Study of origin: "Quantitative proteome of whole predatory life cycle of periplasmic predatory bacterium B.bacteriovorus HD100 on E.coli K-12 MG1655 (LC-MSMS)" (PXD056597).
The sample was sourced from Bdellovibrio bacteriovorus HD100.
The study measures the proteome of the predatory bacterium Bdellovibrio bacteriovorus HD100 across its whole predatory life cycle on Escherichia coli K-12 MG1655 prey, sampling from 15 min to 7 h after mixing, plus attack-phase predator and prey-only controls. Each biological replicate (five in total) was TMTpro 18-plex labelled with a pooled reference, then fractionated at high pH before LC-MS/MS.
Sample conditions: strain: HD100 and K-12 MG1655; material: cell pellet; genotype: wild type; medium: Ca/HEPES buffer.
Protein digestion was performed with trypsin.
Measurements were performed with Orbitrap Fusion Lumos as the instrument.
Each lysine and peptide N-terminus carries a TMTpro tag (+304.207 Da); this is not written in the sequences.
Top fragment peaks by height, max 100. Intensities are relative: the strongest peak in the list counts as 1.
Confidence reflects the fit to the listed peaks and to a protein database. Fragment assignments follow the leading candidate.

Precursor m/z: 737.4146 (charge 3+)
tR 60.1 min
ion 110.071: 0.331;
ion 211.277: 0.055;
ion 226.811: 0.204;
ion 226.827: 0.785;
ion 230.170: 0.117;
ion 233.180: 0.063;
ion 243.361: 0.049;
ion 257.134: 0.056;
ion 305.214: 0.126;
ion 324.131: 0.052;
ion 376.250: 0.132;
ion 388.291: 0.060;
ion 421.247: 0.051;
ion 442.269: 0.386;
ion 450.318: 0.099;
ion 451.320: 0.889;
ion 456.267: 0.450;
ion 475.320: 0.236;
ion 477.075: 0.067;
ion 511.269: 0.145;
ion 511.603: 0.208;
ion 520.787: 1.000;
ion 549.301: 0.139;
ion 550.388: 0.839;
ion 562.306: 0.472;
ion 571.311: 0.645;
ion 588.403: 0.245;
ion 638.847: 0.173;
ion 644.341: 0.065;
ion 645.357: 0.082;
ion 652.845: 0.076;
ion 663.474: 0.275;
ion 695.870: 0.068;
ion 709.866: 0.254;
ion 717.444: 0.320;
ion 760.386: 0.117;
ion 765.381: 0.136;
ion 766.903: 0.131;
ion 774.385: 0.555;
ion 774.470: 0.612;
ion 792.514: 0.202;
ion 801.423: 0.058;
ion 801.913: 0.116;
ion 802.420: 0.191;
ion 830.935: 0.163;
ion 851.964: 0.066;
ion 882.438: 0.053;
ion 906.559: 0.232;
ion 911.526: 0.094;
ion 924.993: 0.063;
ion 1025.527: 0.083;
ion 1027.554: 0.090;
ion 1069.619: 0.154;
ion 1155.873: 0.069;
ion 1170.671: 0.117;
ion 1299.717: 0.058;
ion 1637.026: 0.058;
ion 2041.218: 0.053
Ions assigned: 520.79 = b7 2+; 451.32 = y1; 550.39 = y2; 571.31 = b8 2+; 774.47 = b5; 774.39 = b11 2+; 562.31 = b8-H2O 2+; 456.27 = b6 2+; 110.07 = immonium H; 717.44 = b4; 663.47 = y3; 709.87 = b10 2+; 588.40 = b3; 475.32 = b2; 906.56 = y5; 792.51 = y4; 830.94 = b12 2+; 1069.62 = y6; 765.38 = b11-H2O 2+; 376.25 = b1; 305.21 = intact tag; 1170.67 = y7; 911.53 = b6; 652.85 = b9 2+; 1299.72 = y8; 324.13 = internal EGH
Interpretation: AVIEGHETYNEIVK (0.99)
Formula: C87[13C]14H162N20[15N]4O30; Matched intensity: 68%; Bond coverage: 13 of 13; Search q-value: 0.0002; Taxon: Bdellovibrio bacteriovorus; Stretches of unproven order: none